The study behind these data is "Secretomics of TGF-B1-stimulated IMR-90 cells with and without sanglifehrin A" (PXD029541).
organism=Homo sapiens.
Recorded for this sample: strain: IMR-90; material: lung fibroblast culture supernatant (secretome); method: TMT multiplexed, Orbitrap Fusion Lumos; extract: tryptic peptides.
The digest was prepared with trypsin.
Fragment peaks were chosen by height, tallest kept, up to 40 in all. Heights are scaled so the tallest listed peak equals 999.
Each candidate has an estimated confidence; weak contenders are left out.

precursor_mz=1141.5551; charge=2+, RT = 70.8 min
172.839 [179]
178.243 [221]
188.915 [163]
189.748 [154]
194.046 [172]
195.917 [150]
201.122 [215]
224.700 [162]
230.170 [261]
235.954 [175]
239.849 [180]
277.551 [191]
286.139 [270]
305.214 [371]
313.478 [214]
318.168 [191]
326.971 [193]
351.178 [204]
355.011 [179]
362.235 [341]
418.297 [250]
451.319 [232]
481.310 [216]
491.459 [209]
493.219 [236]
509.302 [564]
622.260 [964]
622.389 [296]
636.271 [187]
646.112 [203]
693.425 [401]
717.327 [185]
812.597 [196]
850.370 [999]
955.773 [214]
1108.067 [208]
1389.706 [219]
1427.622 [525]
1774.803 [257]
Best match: [+304.2071]-GFLAYYQAVDLDEC[+57.0215]ASR (prob. 90%)
Modified residues: a TMTpro tag on the N-terminus and carbamidomethylation on C14
Monoisotopic mass: 2281.1010 Da
Precursor mass error: -2.3 ppm
Matched intensity: 43%
Bonds covered: 7 of 16
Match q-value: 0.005
Protein: Complement C1r subcomponent (C1R, P00736)
Residues: 133-149
Taxon: Homo sapiens
Residues whose order the peaks leave open: Y5-D10, L11-D12, C14-R17
Fragment ions: AVD internal (286.139); intact tag (305.214); b1 (362.235); a2 (481.310); y4 (493.219); b2 (509.302); y5 (622.260); b3 (622.389); b4 (693.425); y7 (850.370)